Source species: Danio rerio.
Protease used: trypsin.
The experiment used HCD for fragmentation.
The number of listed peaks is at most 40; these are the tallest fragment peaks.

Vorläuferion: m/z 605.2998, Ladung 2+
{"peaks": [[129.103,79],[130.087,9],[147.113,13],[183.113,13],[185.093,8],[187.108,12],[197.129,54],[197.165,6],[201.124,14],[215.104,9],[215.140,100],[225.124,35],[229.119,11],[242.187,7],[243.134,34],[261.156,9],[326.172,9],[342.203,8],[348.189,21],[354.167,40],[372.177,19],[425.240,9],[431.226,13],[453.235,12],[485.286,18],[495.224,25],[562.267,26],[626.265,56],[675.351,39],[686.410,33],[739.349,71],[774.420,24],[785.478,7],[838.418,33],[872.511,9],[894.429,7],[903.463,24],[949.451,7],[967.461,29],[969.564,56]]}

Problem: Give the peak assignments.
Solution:
- y1-H2O, 129.103
- y1-NH3, 130.087
- y1, 147.113
- int EV-CO, 201.124
- a2, 215.140
- b2-H2O, 225.124
- int EV, 229.119
- b2, 243.134
- y2, 261.156
- int LEV, 342.203
- y3, 348.189
- b3-H2O, 354.167
- b3, 372.177
- y4-CH4SO, 431.226
- b4-H2O, 453.235
- y4, 495.224
- y5-CH4SO, 562.267
- y5, 626.265
- y6-CH4SO, 675.351
- y6, 739.349
- y7-CH4SO, 774.420
- y7, 838.418
- y8-CH4SO, 903.463
- y8, 967.461

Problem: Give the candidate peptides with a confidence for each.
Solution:
#1 ELEVLMM(ox)SNK (98%)
Probably co-isolated: KIPSVPESLLK (2+, m/z 605.88): b2 242.187, y6 686.410, y7 785.478, y8 872.511, y9 969.564